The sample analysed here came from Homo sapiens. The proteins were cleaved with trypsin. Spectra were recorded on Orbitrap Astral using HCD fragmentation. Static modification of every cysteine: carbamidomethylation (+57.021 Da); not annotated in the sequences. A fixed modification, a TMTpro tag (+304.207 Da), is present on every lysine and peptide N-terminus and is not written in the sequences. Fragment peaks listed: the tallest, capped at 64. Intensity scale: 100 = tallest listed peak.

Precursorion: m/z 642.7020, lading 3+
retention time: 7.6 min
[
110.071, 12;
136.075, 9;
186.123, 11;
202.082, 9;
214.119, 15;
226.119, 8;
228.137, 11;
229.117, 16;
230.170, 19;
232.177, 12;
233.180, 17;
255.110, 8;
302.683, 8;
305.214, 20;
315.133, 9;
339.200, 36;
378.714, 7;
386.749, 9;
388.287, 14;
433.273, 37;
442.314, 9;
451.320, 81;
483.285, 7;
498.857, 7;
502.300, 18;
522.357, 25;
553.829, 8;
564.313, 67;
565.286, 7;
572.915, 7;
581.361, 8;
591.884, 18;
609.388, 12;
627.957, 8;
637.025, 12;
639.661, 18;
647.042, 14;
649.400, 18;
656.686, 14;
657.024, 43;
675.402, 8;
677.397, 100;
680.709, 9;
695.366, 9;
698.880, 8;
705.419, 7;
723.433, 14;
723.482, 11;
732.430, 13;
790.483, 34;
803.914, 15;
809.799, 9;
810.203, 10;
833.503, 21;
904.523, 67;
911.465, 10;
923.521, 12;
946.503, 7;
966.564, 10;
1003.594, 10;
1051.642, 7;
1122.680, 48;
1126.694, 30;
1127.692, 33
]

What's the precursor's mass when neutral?
The expression (m/z − 1.00728) × 3 evaluates to 1925.084 Da.

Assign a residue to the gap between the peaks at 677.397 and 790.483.
Delta = 113.086; match: leucine or isoleucine (L/I) (residue mass 113.084).

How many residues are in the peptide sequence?
A total of 12 residues.

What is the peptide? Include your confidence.
QMLLNVEANSAK (confidence 0.99)

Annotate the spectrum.
- 451.320: y1
- 522.357: y2
- 609.388: y3
- 723.433: y4
- 433.273: b1
- 564.313: b2
- 677.397: b3
- 790.483: b4
- 904.523: b5
- 1003.594: b6
- 705.419: y4-H2O
- 649.400: a3
- 637.025: parent-NH3^3
- 186.123: internal NV-CO
- 202.082: internal NS
- 214.119: internal NV
- 229.117: internal VE
- 305.214: intact tag

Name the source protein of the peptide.
Fibronectin type III and SPRY domain-containing protein 1 (FSD1, Q9BTV5), residues 31 to 42.

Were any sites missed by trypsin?
Missed cleavages: none.